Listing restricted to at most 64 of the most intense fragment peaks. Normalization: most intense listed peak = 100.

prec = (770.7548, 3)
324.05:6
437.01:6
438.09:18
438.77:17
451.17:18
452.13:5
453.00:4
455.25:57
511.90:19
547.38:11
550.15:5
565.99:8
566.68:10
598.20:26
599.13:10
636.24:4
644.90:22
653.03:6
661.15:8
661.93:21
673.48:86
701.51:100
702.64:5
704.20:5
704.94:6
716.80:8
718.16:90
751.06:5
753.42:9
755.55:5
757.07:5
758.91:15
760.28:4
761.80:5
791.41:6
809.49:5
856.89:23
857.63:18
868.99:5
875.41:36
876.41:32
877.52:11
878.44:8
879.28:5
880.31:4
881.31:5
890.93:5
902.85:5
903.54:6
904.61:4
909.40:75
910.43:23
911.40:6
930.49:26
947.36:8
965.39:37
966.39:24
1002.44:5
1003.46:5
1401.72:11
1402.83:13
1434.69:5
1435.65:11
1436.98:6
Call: (+304.21)-IEPFSSPPELPDVM(+15.99)K(+304.21)
ID confidence: 99%
Could also be: none
PTMs: a TMTpro tag on the N-terminus, oxidation on M14 and a TMTpro tag on K15; Mass error: -2.1 ppm; Backbone bonds with an ion: 7 of 14; Source protein: Elongin-B (Elob, P62869); Location: 90-104; Order not shown by the fragments: I1-F4, P7-E9, P11-V13
Peak identities: 451.17: y1, 452.13: y1+i, 455.25: y5²⁺, 511.90: y6²⁺, 598.20: y2, 599.13: y2+i, 644.90: b9²⁺, 673.48: y9²⁺, 701.51: b10²⁺, 716.80: y10²⁺, 760.28: y11²⁺, 791.41: b4, 856.89: b13²⁺, 909.40: y5, 910.43: y5+i, 930.49: b14²⁺, 947.36: b6-H2O or y14²⁺, 965.39: b6, 966.39: b6+i, 1401.72: b10

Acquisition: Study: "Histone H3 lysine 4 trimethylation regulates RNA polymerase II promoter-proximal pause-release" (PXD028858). The sample was sourced from Mus musculus. Conditions of this sample: strain: E14 embryonic stem cells, DPY30-mAID; material: cells; extract: immunoprecipitate; mixed conditions: vehicle (DMSO) 0 h and auxin 8 h; anti-RNA polymerase II and IgG control pull-downs. The proteins had been digested by trypsin. Peptides were fragmented with CID and the spectra were recorded on Orbitrap Fusion Lumos. Fragments were measured at unit resolution, so match them within 0.5 m/z.